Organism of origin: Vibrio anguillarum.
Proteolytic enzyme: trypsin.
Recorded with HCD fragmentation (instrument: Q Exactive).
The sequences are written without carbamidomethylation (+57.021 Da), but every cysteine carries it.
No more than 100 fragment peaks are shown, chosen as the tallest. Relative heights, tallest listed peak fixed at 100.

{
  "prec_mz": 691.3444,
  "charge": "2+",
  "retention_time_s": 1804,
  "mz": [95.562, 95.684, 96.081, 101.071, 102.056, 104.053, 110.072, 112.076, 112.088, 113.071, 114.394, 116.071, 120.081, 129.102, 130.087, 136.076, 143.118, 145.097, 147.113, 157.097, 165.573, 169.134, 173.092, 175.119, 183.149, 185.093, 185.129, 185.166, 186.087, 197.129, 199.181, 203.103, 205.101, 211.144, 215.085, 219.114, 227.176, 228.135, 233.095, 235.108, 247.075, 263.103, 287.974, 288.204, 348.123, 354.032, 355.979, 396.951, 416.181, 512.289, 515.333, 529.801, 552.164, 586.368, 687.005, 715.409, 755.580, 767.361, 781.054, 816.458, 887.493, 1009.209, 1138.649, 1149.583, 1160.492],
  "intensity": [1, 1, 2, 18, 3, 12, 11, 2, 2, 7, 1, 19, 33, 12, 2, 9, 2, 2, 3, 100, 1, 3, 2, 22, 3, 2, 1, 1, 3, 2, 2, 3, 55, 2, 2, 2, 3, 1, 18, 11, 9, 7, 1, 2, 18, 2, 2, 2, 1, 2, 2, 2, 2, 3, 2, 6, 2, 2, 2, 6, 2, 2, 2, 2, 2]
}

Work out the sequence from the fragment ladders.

The precursor is at m/z 691.3444, its charge is 2+, and its neutral mass is 1380.674 Da.

Here is the y series, read from the C-terminus and starting from water plus a proton (19.018):
y1 175.119: +156.101 = R
y2 288.204: +113.085 = L/I
y4 515.333: +227.129 = a mass that would fit A + R, or L/I + N, or Q + V
y5 586.368: +71.035 = A
y6 715.409: +129.041 = E
y7 816.458: +101.049 = T
y8 887.493: +71.035 = A
y10 1149.583: +262.090 = a mass that would fit D + F, or M + M
From the last y ion up to MH+: 232.10 = a mass that would fit M + T

b series from the N-terminal end, starting value H+ (1.007):
b2 233.095: +232.088 = a mass that would fit M + T
b3 348.123: +115.028 = D

b 348.123 plus y 887.493 differs from the neutral mass plus two protons by 147.07 = F

So far the sequence reads {232.088}DFATEA{227.129}LR, with masses in place of the unread parts. I and L are not distinguished.

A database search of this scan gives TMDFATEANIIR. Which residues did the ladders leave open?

TM weighs 232.088, for the gap of 232.088.
NI weighs 227.127, for the gap of 227.129.
Calculated mass 1380.671 Da; observed 1380.674 Da.

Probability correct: 0.99
Assignments: 175.12: y(1); 288.20: y(2); 515.33: y(4); 586.37: y(5); 715.41: y(6); 816.46: y(7); 887.49: y(8); 1149.58: y(10); 233.10: b(2); 348.12: b(3); 215.09: b(2)-H2O; 205.10: a(2); 416.18: TEAN internal; 102.06: imm(E); 104.05: imm(M); 112.09: imm(R-NH3); 120.08: imm(F)